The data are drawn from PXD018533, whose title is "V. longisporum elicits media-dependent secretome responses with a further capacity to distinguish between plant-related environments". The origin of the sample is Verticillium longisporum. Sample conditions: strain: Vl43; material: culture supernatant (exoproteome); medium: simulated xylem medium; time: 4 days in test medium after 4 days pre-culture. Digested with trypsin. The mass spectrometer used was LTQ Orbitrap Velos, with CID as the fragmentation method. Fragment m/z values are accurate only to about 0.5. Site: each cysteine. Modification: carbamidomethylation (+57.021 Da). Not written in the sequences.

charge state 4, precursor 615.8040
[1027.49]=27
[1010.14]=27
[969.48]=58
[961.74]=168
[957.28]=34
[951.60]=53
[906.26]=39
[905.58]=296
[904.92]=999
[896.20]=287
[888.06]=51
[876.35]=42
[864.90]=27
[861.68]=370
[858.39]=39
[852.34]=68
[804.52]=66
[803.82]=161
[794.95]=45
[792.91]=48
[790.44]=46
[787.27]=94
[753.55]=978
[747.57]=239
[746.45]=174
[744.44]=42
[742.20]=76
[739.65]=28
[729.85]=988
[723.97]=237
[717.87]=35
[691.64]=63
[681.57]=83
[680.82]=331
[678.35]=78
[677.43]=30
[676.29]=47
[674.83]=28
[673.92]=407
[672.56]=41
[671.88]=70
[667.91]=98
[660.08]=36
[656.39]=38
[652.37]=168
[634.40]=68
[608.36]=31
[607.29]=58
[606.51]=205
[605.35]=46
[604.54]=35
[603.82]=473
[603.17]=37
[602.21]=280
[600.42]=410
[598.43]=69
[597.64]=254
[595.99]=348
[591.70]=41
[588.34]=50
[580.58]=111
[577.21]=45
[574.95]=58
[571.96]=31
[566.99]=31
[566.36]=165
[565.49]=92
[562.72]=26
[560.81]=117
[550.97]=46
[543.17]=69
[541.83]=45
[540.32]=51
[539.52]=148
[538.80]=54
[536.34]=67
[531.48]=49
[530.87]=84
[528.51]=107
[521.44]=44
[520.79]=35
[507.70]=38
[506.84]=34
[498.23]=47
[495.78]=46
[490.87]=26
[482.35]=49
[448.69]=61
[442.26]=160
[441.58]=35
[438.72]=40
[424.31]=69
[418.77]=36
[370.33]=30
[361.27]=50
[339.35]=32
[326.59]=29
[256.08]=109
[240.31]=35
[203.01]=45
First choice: TTAPAPISDDMQTAALEAHNIHR (prob. 0.99)
Formula: C103H166N32O36S
Share of listed intensity explained: 51%
Bond coverage: 10 of 22
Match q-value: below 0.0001
Labelled peaks: 442.26 b5; 539.52 y4 or b6; 566.36 y10^2; 603.82 y16^3; 652.37 b7; 673.92 y18^3; 680.82 y12^2; 729.85 y20^3; 739.65 b8; 746.45 y13^2; 747.57 y6; 753.55 y21^3; 787.27 y22^3; 861.68 y15^2; 896.20 y16-H2O^2; 904.92 y16^2; 961.74 y17^2 or b19^2